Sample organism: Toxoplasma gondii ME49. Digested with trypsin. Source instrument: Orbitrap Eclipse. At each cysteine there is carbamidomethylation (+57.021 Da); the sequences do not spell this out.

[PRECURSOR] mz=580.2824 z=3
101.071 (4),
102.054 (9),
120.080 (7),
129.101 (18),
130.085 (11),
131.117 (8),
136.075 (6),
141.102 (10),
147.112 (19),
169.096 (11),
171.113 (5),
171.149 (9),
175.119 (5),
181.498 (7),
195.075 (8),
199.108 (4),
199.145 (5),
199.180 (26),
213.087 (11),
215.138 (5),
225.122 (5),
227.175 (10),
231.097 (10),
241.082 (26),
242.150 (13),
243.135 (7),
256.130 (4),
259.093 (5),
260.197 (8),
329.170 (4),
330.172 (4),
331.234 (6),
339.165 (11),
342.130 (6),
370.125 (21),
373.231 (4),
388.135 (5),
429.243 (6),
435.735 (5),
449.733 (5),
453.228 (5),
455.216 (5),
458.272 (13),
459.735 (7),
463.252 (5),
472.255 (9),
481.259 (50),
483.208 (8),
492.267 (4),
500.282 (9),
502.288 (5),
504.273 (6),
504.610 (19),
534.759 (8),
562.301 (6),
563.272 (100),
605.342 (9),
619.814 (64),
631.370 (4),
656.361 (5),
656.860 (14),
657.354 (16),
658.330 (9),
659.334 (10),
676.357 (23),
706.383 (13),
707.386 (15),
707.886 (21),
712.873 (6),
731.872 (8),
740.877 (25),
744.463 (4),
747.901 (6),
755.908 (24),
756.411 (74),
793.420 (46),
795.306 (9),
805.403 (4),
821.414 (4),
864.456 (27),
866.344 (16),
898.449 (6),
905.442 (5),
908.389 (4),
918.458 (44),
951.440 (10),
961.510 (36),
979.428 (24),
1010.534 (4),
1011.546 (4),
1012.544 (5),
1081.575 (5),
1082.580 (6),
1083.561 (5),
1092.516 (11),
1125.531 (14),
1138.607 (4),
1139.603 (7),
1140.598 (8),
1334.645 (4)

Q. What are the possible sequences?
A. EEELIGYCREEALK
Certainty: 99%
Not ruled out: -

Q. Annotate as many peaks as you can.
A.
147.112  y1
260.197  y2
331.234  y3
453.228  y7++
534.759  y8++
1125.531  y9
563.272  y9++
619.814  y10++
676.357  y11++
740.877  y12++
805.403  y13++
259.093  b2
388.135  b3
129.101  y1-H2O
130.085  y1-NH3
731.872  y12-H2O++
241.082  b2-H2O
370.125  b3-H2O
483.208  b4-H2O
102.054  a1
231.097  a2
136.075  immonium Y
Another precursor seems to contribute: VVPASTFPSVR, charge 2, m/z 580.33; its peaks: y1 175.119, b2 199.145, y4 458.272, y5 605.342, y7 793.420, y8 864.456, y9 961.510